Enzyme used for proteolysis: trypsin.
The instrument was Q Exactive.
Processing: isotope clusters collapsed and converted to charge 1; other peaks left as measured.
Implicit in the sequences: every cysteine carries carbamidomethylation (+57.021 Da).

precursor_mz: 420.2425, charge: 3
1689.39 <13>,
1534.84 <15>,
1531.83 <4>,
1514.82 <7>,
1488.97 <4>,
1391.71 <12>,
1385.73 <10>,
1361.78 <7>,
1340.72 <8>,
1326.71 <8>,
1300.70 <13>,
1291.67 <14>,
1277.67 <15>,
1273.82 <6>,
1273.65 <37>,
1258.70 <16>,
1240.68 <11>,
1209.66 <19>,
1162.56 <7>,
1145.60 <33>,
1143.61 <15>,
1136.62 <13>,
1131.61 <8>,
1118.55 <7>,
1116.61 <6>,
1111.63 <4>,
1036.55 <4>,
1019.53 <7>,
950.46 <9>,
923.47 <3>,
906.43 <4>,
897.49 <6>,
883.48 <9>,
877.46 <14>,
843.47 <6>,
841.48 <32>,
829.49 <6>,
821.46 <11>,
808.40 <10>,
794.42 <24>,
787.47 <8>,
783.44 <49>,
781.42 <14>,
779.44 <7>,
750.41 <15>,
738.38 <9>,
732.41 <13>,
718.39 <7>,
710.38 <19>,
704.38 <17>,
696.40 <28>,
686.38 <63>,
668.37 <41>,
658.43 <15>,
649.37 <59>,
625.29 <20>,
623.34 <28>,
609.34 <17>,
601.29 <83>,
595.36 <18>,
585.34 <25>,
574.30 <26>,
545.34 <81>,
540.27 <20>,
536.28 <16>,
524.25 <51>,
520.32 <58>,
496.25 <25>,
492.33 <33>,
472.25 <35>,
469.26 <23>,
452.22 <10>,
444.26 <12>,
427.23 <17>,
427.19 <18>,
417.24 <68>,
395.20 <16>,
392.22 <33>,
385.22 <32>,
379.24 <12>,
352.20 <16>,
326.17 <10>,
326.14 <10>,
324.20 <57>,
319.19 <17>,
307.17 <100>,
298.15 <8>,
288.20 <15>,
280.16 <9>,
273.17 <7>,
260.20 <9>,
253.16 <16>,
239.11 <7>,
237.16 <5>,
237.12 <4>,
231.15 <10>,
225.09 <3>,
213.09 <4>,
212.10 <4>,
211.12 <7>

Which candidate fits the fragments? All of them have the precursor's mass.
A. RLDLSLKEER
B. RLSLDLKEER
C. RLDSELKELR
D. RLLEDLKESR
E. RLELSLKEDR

(C)

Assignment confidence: high, 99%
Matched peaks:
ion	m/z
y2	288.20
y3	417.24
y4	545.34
y4 2+	273.17
y5	658.43
y6	787.47
b3	385.22
b4	472.25
b5	601.29
b2-NH3	253.16
a4	444.26